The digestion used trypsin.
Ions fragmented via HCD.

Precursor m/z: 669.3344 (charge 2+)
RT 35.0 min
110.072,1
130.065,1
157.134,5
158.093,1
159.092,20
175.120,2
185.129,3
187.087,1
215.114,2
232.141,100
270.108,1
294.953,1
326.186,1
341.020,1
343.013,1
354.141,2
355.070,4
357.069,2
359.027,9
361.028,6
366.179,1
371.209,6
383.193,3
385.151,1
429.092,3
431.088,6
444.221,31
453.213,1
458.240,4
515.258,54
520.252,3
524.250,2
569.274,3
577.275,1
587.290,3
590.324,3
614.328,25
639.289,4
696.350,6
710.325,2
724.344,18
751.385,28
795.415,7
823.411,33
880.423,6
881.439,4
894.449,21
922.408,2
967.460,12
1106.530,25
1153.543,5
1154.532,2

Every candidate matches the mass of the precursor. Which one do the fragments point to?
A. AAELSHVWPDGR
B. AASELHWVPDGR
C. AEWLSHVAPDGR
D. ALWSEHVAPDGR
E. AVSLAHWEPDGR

Selected: D, ALWSEHVAPDGR. Matched b and y ions by option: 5 for A, 5 for B, 11 for C, 17 for D and 5 for E.

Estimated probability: 99%
Peaks accounted for: imm. H (110.072); a2+ (157.134); y1-NH3+ (158.093); imm. W (159.092); y1+ (175.120); b2+ (185.129); y2-NH3+ (215.114); y2+ (232.141); internal-PDG (270.108); internal-SEH (354.141); internal-EHV (366.179); b3+ (371.209); internal-VAPD (383.193); y4+ (444.221); internal-SEHV (453.213); b4+ (458.240); y5+ (515.258); b5-H2O+ (569.274); y10++ (577.275); y6+ (614.328); a6+ (696.350); b6+ (724.344); y7+ (751.385); a7+ (795.415); b7+ (823.411); y8+ (880.423); b8+ (894.449); y9+ (967.460); b10+ (1106.530); y10+ (1153.543)